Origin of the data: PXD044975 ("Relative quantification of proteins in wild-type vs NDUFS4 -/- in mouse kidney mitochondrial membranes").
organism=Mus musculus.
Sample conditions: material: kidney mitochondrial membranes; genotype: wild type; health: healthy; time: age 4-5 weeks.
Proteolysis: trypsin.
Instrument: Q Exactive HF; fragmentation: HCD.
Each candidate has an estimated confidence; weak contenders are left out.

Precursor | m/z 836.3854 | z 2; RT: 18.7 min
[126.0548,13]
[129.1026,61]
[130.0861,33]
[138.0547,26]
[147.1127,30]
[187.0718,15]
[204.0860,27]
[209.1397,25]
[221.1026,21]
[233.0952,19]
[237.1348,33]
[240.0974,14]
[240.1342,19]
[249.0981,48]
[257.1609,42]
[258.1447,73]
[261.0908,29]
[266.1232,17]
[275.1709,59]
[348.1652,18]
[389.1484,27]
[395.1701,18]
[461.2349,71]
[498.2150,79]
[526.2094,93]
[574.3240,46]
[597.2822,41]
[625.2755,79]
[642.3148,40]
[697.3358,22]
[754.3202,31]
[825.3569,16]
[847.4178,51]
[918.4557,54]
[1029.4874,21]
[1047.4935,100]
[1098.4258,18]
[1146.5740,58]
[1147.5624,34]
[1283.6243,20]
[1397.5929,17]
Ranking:
1. MEQHVEAGSELGEQK (confidence 0.99)
Modified residues: none
Formula: C68H110N20O27S
Bond coverage: 10 of 14
Matched peaks:
129.1026: y1-H2O
130.0861: y1-NH3
147.1127: y1
187.0718: int GE
209.1397: int HV-CO
233.0952: a2
237.1348: int HV
257.1609: y2-H2O
258.1447: y2-NH3
261.0908: b2
266.1232: int QH
275.1709: y2
389.1484: b3
395.1701: int EQH
461.2349: y4
498.2150: a4
526.2094: b4
574.3240: y5
597.2822: a5
625.2755: b5
642.3148: y12++
697.3358: y13-H2O++
754.3202: b6
825.3569: b7
847.4178: y8
918.4557: y9
1029.4874: y10-H2O
1047.4935: y10
1146.5740: y11
1283.6243: y12
1397.5929: b13